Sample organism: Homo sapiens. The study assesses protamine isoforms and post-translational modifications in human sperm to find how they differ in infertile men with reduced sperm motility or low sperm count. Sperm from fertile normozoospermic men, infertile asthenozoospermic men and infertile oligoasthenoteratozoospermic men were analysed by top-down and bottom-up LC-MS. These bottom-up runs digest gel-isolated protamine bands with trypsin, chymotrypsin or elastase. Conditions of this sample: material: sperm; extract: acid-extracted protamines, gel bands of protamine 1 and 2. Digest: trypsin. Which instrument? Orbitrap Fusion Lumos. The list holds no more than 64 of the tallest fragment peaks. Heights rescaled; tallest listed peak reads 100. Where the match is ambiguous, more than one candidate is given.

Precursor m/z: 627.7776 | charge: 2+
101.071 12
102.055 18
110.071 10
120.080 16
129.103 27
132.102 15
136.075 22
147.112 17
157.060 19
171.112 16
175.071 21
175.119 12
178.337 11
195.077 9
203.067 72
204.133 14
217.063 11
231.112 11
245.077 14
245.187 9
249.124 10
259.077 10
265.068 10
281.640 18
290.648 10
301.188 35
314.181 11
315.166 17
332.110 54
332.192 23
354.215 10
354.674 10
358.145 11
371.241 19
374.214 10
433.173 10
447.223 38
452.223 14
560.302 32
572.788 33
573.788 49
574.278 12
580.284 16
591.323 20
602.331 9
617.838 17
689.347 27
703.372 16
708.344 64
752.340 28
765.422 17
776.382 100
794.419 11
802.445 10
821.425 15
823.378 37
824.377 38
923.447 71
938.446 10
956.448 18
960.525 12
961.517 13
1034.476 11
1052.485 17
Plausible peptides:
  SDEFSEIDQGK [99%]
Monoisotopic mass: 1253.5412 Da; Mass error: -0.4 ppm; Share of listed intensity explained: 43%; Bond coverage: 9 of 10; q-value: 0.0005; Protein's organism: Homo sapiens; Neutral mass: 1253.541 Da; Residues the ladder does not order: S1-D2
Identified fragments:
y1: 147.112
y2: 204.133
y3: 332.192
y4: 447.223
y5: 560.302
y6: 689.347
y7: 776.382
y8: 923.447
y9: 1052.485
b2: 203.067
b3: 332.110
y1-H2O: 129.103
y3-H2O: 314.181
y3-NH3: 315.166
y9-H2O: 1034.476
a2: 175.071
Imm-Q: 101.071
Imm-E: 102.055
Imm-F: 120.080